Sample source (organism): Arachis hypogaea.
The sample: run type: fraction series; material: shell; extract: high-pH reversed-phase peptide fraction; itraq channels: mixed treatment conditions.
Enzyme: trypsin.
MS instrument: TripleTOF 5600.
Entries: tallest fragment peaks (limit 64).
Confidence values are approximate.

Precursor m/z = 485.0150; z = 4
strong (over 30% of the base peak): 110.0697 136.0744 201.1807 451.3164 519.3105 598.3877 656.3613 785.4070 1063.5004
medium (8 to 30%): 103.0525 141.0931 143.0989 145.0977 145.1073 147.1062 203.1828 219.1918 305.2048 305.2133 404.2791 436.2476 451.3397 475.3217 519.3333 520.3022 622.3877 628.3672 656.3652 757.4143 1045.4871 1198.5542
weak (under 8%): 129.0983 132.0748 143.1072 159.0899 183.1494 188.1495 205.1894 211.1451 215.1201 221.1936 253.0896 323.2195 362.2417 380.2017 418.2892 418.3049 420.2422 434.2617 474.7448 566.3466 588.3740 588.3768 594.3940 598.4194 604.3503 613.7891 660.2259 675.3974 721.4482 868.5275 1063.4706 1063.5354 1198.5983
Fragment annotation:
ion	m/z
b6	1063.5004
y1	451.3164
b2	519.3105
imm. Y	136.0744
imm. H	110.0697
b4	785.4070
y2	598.3877
b1	404.2791
tag ion	305.2133
b3	656.3652
a4	757.4143
a3	628.3672
b6-H2O	1045.4871
b7++	613.7891
b5++	474.7448
Rank 1: [+304.2054]-VDHEYDYLFK[+304.2054]
Estimated probability: 0.99
Competing matches: none
Molecular formula: C77[13C]14H133N19[15N]2O25; Mass error: +6.0 ppm; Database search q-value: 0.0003; Observed mass: 1936.031 Da; Residues the ladder does not order: none